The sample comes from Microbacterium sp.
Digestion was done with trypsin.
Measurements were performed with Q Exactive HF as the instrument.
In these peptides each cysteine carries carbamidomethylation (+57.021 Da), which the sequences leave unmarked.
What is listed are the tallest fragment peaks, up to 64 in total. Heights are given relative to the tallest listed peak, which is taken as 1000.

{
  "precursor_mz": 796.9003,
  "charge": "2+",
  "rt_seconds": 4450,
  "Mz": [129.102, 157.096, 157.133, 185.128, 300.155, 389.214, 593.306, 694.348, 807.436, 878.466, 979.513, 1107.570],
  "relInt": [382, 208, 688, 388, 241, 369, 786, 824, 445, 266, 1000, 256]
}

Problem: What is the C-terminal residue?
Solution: The residue is lysine (K).

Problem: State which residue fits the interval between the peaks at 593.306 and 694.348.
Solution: Spacing 101.042 -> threonine (T), residue mass 101.048.

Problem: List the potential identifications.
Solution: ALDDAQTALTGFGQGK 0.99

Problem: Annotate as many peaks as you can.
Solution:
| m/z | ion |
|---|---|
| 389.214 | y4 |
| 593.306 | y6 |
| 694.348 | y7 |
| 807.436 | y8 |
| 878.466 | y9 |
| 979.513 | y10 |
| 1107.570 | y11 |
| 185.128 | b2 |
| 300.155 | b3 |
| 129.102 | y1-H2O |
| 157.133 | a2 |

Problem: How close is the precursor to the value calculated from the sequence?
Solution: The calculated value is m/z 796.8994, and the resulting error is +1.2 ppm.